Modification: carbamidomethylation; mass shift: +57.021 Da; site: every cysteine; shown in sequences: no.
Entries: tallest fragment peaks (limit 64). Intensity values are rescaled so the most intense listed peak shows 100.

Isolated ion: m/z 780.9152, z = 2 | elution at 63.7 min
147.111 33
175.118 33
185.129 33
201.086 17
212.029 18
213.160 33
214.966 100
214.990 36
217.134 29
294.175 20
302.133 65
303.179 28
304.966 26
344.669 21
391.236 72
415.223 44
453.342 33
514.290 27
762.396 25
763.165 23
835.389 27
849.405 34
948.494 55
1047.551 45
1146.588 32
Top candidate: SDVLVVVSSGSIDGAR
Confidence: 90%
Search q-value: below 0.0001
Precursor neutral mass: 1559.816 Da
Order not fixed by the main ion series: S1-V3, S8-D13, G14-A15
What each peak is: y1 175.118, b3 302.133, y3 303.179, b4 415.223, b5 514.290, y9 849.405, y11 1047.551

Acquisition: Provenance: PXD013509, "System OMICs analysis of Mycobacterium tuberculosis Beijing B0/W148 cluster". The sample was prepared from Mycobacterium tuberculosis. The peptides result from digestion with trypsin. Acquisition instrument: Q Exactive.